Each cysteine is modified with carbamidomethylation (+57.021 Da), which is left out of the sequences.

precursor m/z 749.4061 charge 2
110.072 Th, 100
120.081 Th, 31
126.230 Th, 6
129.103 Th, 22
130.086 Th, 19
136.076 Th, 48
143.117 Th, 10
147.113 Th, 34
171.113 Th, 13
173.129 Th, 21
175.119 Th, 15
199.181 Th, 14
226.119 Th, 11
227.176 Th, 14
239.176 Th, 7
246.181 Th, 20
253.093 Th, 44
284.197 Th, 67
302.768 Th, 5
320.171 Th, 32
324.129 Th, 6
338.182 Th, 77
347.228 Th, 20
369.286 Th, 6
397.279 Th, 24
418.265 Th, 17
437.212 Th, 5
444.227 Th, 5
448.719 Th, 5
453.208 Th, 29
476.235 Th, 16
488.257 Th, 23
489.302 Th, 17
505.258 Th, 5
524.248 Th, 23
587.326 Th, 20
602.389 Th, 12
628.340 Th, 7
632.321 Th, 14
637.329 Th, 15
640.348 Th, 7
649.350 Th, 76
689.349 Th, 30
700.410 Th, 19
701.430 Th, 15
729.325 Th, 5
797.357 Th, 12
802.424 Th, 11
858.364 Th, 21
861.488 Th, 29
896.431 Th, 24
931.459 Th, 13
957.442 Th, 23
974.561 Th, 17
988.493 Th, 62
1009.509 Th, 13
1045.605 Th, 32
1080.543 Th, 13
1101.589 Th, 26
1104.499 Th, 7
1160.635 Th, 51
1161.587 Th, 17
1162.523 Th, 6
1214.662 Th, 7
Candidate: SLHDALCVLAATVK, confident
Modifications: only the fixed ones
Molecular formula: C65H112N18O20S
Theoretical neutral mass: 1496.8021 Da
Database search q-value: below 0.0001
From protein: T-complex protein 1 subunit beta (CCT2, Q9W392)
Taxon: Drosophila melanogaster
Measured neutral mass: 1496.798 Da
Order taken from the database: S1-L2
Peaks accounted for: 147.113 (y1) | 246.181 (y2) | 347.228 (y3) | 418.265 (y4) | 489.302 (y5) | 602.389 (y6) | 861.488 (y8) | 974.561 (y9) | 1045.605 (y10) | 1160.635 (y11) | 649.350 (y12^2+) | 338.182 (b3) | 453.208 (b4) | 524.248 (b5) | 637.329 (b6) | 797.357 (b7) | 896.431 (b8) | 448.719 (b8^2+) | 1009.509 (b9) | 505.258 (b9^2+) | 1080.543 (b10) | 129.103 (y1-H2O) | 130.086 (y1-NH3) | 640.348 (y12-H2O^2+) | 320.171 (b3-H2O) | 173.129 (a2) | 253.093 (HD internal) | 324.129 (HDA internal) | 437.212 (LHDA internal) | 444.227 (ALCV internal) | 110.072 (imm H)
Looks chimeric with: GIILIGEIGGVAEEK, charge 2, m/z 749.43; its peaks: 171.113 (b2) | 284.197 (b3) | 397.279 (b4) | 476.235 (y4) | 632.321 (y6) | 689.349 (y7) | 802.424 (y8) | 988.493 (y10) | 1214.662 (y12)

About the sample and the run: The material is from Drosophila melanogaster. Digestion: trypsin. Acquisition: HCD on Q Exactive HF.